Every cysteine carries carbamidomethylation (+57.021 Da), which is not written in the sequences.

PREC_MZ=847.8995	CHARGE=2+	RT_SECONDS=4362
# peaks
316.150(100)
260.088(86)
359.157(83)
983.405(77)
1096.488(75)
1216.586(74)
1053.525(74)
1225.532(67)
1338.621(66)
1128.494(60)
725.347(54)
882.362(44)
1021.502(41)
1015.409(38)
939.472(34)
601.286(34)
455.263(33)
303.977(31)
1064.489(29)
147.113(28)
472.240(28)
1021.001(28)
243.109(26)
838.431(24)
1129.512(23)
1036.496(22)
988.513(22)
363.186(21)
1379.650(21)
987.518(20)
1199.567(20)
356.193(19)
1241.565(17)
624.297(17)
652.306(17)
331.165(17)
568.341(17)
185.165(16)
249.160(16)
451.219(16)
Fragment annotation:
147.113 → y1
363.186 → y3
624.297 → y5
725.347 → y6
838.431 → y7
939.472 → y8
1053.525 → y9
1216.586 → y10
1379.650 → y11
316.150 → b3
1036.496 → y9-NH3
1199.567 → y10-NH3
Putative IDs:
* SDLYYNTITNFSEK [0.99]
PTMs: none
Elemental formula: C76H111N17O27
Monoisotopic mass: 1693.7835 Da
Mass error: +0.5 ppm
Intensity explained: 32%
Backbone bonds with an ion: 9 of 13
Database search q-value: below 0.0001
Protein: Helicase-like transcription factor (HLTF, A0AAA9RXM7)
Species: Bos taurus
Observed mass: 1693.784 Da
Residues the ladder does not order: S1-L3, N10-F11, S12-E13

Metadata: This one is from Bos taurus. Sample conditions: material: testes parenchyma. Protein digestion was performed with trypsin. The fragmentation method was HCD, and the measurements were made on Q Exactive.